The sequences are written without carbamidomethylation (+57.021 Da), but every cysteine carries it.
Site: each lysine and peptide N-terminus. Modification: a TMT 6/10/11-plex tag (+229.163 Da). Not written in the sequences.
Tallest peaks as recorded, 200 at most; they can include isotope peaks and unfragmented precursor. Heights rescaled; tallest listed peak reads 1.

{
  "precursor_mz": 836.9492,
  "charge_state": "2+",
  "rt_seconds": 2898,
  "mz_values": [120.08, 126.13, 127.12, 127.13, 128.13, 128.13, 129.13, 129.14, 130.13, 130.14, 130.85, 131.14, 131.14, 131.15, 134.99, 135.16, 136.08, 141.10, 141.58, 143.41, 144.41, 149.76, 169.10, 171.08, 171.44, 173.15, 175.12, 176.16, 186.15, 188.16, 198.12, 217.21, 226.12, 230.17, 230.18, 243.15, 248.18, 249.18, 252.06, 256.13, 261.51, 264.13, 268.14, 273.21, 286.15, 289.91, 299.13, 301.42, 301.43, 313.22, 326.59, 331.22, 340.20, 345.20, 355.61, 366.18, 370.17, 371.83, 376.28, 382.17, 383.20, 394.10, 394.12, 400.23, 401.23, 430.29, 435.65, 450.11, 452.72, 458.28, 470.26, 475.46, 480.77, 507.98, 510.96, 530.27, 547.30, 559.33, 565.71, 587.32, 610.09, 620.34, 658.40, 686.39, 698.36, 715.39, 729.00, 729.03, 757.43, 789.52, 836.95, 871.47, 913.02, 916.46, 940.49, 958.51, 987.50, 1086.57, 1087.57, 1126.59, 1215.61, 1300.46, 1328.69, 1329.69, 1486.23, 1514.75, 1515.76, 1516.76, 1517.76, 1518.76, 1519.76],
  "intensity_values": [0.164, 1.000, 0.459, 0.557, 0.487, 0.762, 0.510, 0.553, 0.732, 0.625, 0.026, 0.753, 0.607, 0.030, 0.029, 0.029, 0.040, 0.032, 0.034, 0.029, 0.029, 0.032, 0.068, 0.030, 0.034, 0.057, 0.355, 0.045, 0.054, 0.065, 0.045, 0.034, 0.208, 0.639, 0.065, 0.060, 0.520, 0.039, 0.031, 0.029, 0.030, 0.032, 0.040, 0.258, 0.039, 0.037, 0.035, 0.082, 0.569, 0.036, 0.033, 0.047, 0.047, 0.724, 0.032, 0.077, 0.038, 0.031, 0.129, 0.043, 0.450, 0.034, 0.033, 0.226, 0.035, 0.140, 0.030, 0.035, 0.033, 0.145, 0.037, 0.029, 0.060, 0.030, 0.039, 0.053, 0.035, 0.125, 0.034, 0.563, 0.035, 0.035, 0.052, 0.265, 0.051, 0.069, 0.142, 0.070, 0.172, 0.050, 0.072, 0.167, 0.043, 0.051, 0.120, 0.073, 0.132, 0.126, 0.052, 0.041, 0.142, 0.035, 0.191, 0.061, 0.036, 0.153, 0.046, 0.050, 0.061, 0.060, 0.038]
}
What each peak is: reporter ion at 126.13, reporter ion at 128.13, reporter ion at 131.14, reporter ion at 130.13, b1 at 345.20, intact tag at 230.17, reporter ion at 130.14, reporter ion at 131.14, b3 at 587.32, reporter ion at 127.13, reporter ion at 129.14, reporter ion at 129.13, reporter ion at 128.13, reporter ion at 127.12, y3-NH3 at 383.20, y1 at 175.12, b4 at 686.39, y3 at 400.23, internal PQ at 226.12, y12 at 1328.69, b5 at 757.43, b6 at 871.47, immonium F at 120.08, b2 at 458.28, y11 at 1215.61, a2 at 430.29, y9 at 987.50, y10 at 1086.57, a3 at 559.33, b7-H2O at 940.49, b7 at 958.51, prec^2 at 836.95, y6 at 715.39, internal PA at 169.10, y12+i at 1329.69, y4-NH3 at 530.27, y10+i at 1087.57, a4 at 658.40, y8 at 916.46, y6-NH3 at 698.36, internal PQ-CO at 198.12, b9 at 1126.59, y2-NH3 at 286.15, internal ANSP at 370.17, y4 at 547.30, y3+i at 401.23, internal NSP at 299.13, internal PA-CO at 141.10, internal SPA at 256.13
Shortlist:
1. DIEVANSPAFPQR (prob. 99%)
Modified residues: only the fixed ones | Elemental formula: C71[13C]4H118N19[15N]O23 | Calculated monoisotopic mass: 1671.8783 Da | Precursor mass error: +3.3 ppm | Intensity explained: 76% | Bond coverage: 10 of 12 | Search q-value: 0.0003 | Protein: Probable helicase with zinc finger domain (Helz, Q6DFV5) | Protein positions: 1662-1674 | Residues the ladder does not order: P8-A9, P11-Q12

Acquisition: Origin (species): Mus musculus. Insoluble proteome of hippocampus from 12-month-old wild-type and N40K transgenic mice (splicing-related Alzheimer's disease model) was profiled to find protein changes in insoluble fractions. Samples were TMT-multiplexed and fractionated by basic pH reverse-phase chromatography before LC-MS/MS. The sample: run type: fraction series; material: hippocampus; time: 12 months of age; extract: RIPA-insoluble fraction (8 M urea, 2% SDS); tmt mix: wild type and N40K transgenic; fraction: 32. Protease used: trypsin. The spectra come from Q Exactive HF, and fragmentation was by HCD.